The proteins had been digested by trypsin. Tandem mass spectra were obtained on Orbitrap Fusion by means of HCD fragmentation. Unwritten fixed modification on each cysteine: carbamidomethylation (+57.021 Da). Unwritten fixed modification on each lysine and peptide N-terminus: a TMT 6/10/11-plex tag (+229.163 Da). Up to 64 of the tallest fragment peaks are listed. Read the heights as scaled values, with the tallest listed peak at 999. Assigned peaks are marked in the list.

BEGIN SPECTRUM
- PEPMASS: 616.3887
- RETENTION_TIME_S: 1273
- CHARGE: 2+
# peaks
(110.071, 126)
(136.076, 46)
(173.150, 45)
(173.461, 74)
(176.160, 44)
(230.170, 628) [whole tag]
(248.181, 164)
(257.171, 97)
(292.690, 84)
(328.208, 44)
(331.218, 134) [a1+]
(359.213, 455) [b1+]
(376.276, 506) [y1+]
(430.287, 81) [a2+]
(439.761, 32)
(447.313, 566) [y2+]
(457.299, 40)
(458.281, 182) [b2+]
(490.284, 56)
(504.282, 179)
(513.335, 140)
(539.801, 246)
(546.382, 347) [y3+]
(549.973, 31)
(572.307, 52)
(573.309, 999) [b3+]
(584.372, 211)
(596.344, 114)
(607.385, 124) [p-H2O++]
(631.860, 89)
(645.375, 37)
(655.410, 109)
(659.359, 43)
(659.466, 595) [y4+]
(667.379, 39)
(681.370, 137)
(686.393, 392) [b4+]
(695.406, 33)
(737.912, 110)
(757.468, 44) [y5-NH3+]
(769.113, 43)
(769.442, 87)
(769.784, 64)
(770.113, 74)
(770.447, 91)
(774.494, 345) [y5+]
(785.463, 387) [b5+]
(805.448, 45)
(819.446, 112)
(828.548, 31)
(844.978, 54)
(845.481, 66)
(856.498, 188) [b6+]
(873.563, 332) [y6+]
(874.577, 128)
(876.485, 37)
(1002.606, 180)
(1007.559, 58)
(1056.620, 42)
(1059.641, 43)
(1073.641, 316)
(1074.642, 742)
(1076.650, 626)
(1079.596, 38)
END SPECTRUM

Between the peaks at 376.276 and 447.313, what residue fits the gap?
Here the gap is 71.037, a match for alanine (A) with its residue mass of 71.037.

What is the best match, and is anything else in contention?
#1 EVDIVAK (99%)

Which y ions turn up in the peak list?
y1, y2, y3, y4, y5 and y6.

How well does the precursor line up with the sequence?
The computed m/z is 616.3867; the error is therefore +3.2 ppm.

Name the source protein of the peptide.
Golgi-associated RAB2 interactor protein 3 (GARIN3, Q8TC56), residues 557 to 563.

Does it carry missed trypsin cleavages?
Zero.